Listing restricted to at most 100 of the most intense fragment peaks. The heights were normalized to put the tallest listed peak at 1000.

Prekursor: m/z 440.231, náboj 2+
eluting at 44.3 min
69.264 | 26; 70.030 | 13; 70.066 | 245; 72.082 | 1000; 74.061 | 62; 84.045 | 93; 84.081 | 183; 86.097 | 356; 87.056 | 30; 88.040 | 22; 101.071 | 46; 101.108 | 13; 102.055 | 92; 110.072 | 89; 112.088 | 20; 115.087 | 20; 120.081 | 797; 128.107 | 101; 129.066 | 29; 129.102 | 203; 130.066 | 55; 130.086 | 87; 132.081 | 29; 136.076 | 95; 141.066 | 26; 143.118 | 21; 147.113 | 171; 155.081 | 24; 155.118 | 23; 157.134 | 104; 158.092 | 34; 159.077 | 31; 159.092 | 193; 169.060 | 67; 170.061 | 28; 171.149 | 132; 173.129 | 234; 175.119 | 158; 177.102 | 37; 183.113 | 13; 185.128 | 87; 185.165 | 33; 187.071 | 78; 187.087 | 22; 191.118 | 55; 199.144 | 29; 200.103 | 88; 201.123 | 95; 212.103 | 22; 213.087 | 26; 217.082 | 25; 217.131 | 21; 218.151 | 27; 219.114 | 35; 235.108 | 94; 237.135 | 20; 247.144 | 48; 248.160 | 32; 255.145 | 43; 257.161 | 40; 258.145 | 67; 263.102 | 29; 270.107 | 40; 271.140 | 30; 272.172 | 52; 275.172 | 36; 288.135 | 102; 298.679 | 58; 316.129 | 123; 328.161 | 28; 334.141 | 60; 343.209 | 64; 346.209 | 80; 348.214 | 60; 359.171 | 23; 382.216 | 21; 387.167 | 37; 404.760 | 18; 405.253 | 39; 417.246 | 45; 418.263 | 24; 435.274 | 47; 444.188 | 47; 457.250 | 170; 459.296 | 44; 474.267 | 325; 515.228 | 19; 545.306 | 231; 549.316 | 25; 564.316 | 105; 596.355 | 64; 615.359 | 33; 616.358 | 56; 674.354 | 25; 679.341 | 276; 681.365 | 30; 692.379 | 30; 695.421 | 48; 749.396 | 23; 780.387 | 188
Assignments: 175.12 -> y1 | 435.27 -> y3 | 564.32 -> y4 | 679.34 -> y5 | 780.39 -> y6 | 201.12 -> b2 | 158.09 -> y1-NH3 | 183.11 -> b2-H2O | 173.13 -> a2 | 72.08 -> imm. V | 74.06 -> imm. T | 84.05 -> imm. E-H2O | 86.10 -> imm. L/I | 88.04 -> imm. D | 102.06 -> imm. E | 112.09 -> imm. R-NH3 | 120.08 -> imm. F
Ranking:
- VTDEFLR	strong
Modified residues: none; Molecular formula: C39H62N10O13; Bonds covered: 5 of 6; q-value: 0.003; Precursor neutral mass: 878.447 Da; Residues the ladder does not order: F5-L6

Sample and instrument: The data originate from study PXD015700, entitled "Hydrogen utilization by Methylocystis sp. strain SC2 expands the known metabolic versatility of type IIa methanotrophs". Origin (species): Methylocystis hydrogenophila. Recorded for this sample: strain: SC2; material: cells. The proteins underwent trypsin digestion. The mass spectrometer used for acquisition was Q Exactive.